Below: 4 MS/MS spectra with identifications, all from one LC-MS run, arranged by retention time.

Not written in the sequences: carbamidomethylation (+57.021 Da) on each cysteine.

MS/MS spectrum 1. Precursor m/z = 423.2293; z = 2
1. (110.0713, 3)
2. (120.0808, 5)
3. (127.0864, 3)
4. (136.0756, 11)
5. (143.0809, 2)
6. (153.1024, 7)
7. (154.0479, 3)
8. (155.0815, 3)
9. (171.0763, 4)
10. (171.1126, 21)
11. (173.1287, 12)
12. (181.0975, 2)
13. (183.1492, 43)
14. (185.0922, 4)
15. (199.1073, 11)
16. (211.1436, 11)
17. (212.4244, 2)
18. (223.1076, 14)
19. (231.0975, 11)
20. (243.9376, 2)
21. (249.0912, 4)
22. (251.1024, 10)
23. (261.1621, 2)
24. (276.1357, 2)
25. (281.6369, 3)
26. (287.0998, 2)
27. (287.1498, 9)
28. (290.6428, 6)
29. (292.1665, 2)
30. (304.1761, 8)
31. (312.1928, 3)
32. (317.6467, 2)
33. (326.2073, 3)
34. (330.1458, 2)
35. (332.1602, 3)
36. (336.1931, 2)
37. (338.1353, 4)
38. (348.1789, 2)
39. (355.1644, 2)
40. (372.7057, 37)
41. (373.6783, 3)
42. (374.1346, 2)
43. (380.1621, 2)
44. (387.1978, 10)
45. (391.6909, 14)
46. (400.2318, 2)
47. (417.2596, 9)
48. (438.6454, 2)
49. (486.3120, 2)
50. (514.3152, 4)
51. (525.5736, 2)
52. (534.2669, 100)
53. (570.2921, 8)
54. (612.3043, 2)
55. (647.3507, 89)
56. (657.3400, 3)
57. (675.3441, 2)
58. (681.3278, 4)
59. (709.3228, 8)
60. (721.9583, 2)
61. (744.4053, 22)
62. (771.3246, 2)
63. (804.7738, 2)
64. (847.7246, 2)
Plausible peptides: {"TPIFRPD": "99%"}
Calculated mass: 844.4443 Da
Peaks accounted for:
Imm-F	120.0808
a2	171.1126
b2-H2O	181.0975
internal-PI-CO	183.1492
b2	199.1073
internal-PI	211.1436
y2	231.0975
internal-IF	261.1621
internal-FR	304.1761
b3	312.1928
y6++	372.7057
y3	387.1978
internal-IFR	417.2596
internal-PIFR	514.3152
y4	534.2669
y5	647.3507
y6	744.4053

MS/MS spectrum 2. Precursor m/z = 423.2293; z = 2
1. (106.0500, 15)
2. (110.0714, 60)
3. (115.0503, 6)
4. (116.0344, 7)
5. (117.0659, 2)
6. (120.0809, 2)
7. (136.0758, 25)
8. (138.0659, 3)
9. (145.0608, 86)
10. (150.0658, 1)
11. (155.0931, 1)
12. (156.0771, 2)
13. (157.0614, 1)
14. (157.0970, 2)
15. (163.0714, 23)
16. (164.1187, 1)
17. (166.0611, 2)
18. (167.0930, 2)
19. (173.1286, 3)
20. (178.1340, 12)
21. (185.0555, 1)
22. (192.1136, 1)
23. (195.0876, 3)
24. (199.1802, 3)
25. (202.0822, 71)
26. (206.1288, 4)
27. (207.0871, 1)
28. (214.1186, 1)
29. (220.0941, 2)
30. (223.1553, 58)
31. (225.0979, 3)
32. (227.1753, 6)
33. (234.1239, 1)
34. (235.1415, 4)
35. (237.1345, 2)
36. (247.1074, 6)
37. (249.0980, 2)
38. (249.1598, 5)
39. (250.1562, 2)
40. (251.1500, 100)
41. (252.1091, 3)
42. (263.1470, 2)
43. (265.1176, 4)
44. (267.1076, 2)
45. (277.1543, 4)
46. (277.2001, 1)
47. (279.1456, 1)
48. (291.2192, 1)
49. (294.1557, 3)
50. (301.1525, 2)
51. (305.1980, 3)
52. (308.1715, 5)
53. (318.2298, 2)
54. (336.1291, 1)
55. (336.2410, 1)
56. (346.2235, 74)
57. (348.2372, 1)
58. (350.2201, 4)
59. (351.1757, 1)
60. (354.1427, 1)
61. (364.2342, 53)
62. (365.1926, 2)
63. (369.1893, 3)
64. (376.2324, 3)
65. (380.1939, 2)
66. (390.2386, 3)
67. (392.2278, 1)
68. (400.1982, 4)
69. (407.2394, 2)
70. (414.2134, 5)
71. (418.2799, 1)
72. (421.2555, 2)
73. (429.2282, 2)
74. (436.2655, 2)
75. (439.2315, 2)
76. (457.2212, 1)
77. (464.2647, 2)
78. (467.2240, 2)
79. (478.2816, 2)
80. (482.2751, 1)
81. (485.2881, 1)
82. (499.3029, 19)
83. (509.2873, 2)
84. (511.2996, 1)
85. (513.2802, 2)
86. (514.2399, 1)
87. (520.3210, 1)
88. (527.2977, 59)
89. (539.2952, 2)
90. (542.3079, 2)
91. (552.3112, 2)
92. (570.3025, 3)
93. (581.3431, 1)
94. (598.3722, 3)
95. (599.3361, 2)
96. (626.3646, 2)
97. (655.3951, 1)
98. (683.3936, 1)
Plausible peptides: {"HLLYVGGS": "99%"}
Calculated mass: 844.4443 Da
Peaks accounted for:
y1	106.0500
Imm-H	110.0714
internal-GG	115.0503
Imm-Y	136.0758
y2-H2O	145.0608
internal-VG	157.0970
y2	163.0714
internal-LL-CO	199.1802
y3-H2O	202.0822
internal-VGG	214.1186
y3	220.0941
a2	223.1553
internal-LL	227.1753
internal-LY-CO	249.1598
b2	251.1500
internal-LY	277.1543
y4-H2O	301.1525
a3	336.2410
b3-H2O	346.2235
b3	364.2342
internal-LLY	390.2386
a4	499.3029
b4-H2O	509.2873
b4	527.2977
a5	598.3722
b5	626.3646
a6	655.3951
b6	683.3936

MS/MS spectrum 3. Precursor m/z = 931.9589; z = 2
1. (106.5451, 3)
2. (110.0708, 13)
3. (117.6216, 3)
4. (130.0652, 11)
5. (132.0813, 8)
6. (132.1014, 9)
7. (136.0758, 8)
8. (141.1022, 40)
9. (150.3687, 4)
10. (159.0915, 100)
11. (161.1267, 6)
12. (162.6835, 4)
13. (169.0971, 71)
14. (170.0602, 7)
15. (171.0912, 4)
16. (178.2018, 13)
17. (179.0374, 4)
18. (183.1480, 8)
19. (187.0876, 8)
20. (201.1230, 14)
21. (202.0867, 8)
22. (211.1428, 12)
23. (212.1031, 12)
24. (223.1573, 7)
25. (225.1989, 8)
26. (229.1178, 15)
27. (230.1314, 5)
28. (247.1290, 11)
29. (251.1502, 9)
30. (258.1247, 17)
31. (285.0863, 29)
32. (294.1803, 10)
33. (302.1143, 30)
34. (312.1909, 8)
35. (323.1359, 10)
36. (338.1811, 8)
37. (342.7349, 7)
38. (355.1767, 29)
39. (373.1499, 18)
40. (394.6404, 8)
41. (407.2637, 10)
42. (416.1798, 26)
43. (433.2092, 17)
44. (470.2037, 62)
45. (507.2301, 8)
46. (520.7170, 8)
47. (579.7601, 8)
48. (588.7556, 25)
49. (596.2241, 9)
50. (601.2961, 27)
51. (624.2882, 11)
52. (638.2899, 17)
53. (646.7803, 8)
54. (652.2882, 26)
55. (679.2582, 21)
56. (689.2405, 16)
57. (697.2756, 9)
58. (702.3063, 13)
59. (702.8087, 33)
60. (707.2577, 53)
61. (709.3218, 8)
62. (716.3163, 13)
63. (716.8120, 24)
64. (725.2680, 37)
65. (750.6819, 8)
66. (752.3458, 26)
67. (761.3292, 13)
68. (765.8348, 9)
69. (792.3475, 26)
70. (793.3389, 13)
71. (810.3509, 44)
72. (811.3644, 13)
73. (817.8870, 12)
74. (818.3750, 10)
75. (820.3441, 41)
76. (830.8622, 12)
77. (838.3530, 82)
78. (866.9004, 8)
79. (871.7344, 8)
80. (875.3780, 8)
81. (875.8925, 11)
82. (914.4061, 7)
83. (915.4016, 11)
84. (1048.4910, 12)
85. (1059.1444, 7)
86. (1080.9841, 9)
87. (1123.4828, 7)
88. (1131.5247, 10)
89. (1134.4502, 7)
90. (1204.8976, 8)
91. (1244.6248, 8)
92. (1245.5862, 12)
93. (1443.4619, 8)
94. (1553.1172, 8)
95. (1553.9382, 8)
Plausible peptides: {"EGPGCSHLPLTIPAWDI": "90%"}
Calculated mass: 1861.9033 Da
Peaks accounted for:
Imm-H	110.0708
y1	132.1014
Imm-W	159.0915
internal-GPG	212.1031
y2-H2O	229.1178
y2	247.1290
internal-PLT-H2O	294.1803
internal-PLT	312.1909
b4-H2O	323.1359
internal-SHL	338.1811
internal-PAW	355.1767
internal-AWD	373.1499
y3	433.2092
internal-PAWD	470.2037
y5	601.2961
internal-PGCSHL	652.2882
a7	697.2756
b7-H2O	707.2577
b7	725.2680
b8-H2O	820.3441
b8	838.3530
b10	1048.4910
b11-H2O	1131.5247

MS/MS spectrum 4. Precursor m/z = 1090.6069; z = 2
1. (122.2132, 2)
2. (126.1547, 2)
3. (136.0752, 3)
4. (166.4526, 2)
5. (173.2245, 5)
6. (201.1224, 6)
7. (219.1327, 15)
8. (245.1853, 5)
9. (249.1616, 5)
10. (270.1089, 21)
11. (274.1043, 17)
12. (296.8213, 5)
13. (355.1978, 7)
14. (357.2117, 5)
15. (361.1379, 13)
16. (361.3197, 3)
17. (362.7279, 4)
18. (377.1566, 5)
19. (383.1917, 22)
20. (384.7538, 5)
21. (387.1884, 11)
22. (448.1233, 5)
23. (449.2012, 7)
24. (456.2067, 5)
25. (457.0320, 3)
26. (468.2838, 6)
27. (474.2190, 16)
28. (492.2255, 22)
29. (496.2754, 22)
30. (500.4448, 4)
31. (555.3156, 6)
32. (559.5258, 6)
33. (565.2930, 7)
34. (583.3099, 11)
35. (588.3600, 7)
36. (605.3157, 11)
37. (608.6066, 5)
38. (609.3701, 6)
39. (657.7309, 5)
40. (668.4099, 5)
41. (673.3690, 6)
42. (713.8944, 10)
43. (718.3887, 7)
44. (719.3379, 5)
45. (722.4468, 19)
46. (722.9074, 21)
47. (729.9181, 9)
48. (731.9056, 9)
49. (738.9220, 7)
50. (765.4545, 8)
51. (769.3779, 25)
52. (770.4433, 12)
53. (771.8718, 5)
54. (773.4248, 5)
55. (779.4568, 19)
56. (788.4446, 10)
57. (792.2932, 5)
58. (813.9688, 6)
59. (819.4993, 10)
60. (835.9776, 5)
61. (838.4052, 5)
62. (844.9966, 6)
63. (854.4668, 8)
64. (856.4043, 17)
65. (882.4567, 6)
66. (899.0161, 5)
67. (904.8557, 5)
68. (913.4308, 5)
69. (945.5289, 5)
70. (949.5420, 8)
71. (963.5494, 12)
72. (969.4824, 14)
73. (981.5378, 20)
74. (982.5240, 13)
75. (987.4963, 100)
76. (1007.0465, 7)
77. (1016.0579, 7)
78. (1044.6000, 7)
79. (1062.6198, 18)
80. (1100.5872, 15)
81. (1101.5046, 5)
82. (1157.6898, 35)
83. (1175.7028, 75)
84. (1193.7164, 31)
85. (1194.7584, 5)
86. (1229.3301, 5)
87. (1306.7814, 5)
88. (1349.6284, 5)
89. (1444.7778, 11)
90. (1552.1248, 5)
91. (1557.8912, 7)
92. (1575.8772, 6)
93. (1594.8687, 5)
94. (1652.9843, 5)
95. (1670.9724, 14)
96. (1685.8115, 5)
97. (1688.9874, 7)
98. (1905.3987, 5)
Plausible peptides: {"VIGSPTPLTTLLPGDLLSGESL": "90%"}
Calculated mass: 2179.1988 Da
Peaks accounted for:
y2-H2O	201.1224
y2	219.1327
internal-PGD	270.1089
internal-SGE	274.1043
internal-IGSP	355.1978
b4	357.2117
internal-SGES	361.1379
internal-SPTP	383.1917
y4-H2O	387.1884
y5-H2O	474.2190
y5	492.2255
internal-PGDLL	496.2754
b6	555.3156
internal-PGDLLS	583.3099
y6	605.3157
y7	718.3887
b8	765.4545
b10-H2O	949.5420
y10-H2O	969.4824
y10	987.4963
b11-H2O	1062.6198
y11	1100.5872
b12-H2O	1175.7028
b12	1193.7164
b15-H2O	1444.7778
b16-H2O	1557.8912
b16	1575.8772
b17-H2O	1670.9724
b17	1688.9874

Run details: The sample: run type: standard. The spectra were recorded with HCD fragmentation. These are synthetic peptides, not a digest.